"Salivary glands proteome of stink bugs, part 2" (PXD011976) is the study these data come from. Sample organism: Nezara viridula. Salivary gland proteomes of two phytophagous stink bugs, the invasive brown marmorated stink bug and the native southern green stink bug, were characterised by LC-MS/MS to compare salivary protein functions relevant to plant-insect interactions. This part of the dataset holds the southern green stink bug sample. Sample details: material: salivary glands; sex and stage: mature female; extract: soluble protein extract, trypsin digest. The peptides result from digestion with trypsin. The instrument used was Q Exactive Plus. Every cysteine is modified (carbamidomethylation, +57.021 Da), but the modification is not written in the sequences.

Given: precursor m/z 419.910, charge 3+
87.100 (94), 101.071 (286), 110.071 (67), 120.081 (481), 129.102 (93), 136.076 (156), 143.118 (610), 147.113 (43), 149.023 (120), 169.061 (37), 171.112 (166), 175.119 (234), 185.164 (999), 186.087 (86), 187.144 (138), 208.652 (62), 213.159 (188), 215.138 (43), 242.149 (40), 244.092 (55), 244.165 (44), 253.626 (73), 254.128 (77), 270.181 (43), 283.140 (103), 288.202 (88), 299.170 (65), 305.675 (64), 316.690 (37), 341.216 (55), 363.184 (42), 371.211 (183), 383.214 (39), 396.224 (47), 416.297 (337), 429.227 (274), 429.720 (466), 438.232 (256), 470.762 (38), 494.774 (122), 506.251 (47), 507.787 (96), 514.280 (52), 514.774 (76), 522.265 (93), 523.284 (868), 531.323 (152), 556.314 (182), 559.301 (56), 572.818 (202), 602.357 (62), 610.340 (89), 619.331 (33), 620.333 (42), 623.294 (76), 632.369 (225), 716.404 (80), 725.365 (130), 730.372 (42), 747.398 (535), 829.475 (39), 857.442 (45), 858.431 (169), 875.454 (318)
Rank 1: LVGLQDTDKLR
Est. probability: 99%
Modified residues: none
Elemental formula: C54H96N16O18
Theoretical neutral mass: 1256.7089 Da
Intensity explained: 69%
Backbone bonds with an ion: 10 of 10
Protein: Thioredoxin domain-containing protein (NEZAVI_LOCUS8668, A0A9P0HC06)
Protein positions: 114-124
Order not shown by the fragments: none
Fragment annotation: 185.16: a2 | 523.28: y9 2+ | 143.12: internal-GL-CO | 747.40: y6 | 429.72: y7-NH3 2+ | 416.30: y3 | 875.45: y7 | 101.07: immonium Q | 429.23: y7-H2O 2+ | 438.23: y7 2+ | 175.12: y1 | 632.37: y5 | 572.82: y10 2+ | 213.16: b2 | 858.43: y7-NH3 | 171.11: internal-GL | 531.32: y4 | 494.77: y8 2+ | 288.20: y2 | 514.77: y9-NH3 2+ | 299.17: internal-GLQ | 208.65: y3 2+ | 244.09: internal-QD | 514.28: y9-H2O 2+ | 857.44: y7-H2O | 270.18: b3 | 730.37: y6-NH3 | 242.15: internal-LQ | 316.69: y5 2+